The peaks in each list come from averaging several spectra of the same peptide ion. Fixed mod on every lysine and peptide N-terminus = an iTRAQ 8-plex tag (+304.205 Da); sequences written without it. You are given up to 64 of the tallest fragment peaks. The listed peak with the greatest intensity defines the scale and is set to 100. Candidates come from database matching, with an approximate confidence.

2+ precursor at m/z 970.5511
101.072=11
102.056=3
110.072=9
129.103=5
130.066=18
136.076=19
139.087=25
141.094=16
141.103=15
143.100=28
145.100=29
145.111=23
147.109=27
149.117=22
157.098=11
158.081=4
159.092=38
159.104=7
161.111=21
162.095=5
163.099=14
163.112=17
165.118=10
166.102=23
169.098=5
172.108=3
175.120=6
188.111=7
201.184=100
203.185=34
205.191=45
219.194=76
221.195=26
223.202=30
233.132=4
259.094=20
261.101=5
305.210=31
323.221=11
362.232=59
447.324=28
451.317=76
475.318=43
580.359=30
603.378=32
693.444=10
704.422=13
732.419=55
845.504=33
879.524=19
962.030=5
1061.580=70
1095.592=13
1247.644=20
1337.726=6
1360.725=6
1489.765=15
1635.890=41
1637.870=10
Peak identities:
ion	m/z
y1+ +K	451.317
y2+ +E	580.359
y3+ +I	693.444
y4+ +W	879.524
y6+ +TD	1095.592
y8+ +EI	1337.726
b1+ +G	362.232
b2+ +L	475.318
b3+ +Q	603.378
b4+ +E	732.419
b5+ +I	845.504
b7+ +TD	1061.580
b8+ +W	1247.644
b9+ +I	1360.725
b10+ +E	1489.765
a2+	447.324
a4+	704.422
precursor-NH3++	962.030
immonium Q	101.072
immonium E	102.056
immonium W	159.092
cleaved tag	305.210
Best candidate: GLQEITDWIEK - 99%
Modifications: only the fixed ones
Chemical formula: C74[13C]14H142N20[15N]2O26
Explained intensity: 45%
Bond coverage: 9 of 10
Taxon: Escherichia coli
Order not shown by the fragments: T6-D7

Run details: Species: Escherichia coli. Method used for fragmentation: HCD.